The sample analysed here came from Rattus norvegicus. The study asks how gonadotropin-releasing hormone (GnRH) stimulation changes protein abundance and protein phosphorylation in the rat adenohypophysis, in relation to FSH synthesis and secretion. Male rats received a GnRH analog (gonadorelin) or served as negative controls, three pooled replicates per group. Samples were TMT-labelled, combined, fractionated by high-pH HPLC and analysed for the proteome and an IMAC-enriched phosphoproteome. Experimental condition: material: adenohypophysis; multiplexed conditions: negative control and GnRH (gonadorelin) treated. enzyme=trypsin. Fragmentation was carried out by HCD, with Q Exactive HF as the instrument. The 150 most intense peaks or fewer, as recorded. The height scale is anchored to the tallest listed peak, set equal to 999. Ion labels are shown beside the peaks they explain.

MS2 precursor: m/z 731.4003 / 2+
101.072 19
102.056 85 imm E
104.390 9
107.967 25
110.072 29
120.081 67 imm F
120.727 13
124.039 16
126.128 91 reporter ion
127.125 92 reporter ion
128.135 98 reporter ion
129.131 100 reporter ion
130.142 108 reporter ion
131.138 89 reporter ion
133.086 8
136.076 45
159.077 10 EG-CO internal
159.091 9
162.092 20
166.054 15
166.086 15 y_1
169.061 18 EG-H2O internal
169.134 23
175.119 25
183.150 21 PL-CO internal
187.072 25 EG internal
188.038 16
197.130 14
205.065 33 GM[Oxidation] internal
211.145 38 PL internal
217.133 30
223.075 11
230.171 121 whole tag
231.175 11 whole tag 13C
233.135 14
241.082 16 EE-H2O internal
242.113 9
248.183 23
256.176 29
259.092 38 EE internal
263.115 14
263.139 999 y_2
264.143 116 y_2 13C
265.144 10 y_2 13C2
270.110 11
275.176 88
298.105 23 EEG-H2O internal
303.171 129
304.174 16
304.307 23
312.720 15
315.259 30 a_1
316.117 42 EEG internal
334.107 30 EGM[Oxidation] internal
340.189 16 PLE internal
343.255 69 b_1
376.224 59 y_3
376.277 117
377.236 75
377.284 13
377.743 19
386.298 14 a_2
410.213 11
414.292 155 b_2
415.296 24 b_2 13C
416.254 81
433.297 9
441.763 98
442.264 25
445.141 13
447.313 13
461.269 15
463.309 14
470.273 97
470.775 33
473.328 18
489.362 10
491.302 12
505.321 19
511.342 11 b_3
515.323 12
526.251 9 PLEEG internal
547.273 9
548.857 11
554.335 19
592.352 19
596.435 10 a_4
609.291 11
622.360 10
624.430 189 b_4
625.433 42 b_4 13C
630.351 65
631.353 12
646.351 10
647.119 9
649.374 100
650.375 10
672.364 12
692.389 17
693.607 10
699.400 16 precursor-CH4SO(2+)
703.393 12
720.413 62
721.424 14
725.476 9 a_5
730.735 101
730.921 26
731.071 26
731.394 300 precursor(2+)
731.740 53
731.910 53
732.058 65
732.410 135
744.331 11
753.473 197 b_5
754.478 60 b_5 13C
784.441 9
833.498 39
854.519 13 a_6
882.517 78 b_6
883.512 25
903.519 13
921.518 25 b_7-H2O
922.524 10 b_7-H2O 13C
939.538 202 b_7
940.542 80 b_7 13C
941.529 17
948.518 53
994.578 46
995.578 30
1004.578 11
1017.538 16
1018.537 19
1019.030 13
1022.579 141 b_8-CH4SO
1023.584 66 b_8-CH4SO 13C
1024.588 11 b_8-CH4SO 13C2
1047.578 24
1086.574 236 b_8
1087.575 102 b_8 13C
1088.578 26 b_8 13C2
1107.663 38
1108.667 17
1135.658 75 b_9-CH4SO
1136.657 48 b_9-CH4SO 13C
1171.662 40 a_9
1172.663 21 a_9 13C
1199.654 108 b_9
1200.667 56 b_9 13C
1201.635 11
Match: [TMT6plex]-IAPLEEGM[Oxidation]LPF
ID confidence: very high
Other contenders: none
Modified residues: a TMT 6/10/11-plex tag on the N-terminus and oxidation on M8; Molecular formula: C65[13C]4H109N12[15N]O19S; Calculated mass: 1460.7788 Da; Explained intensity: 65%; Cleavages seen: 10 of 10; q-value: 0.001; Species: Rattus norvegicus; Observed mass: 1460.786 Da; Stretches of unproven order: none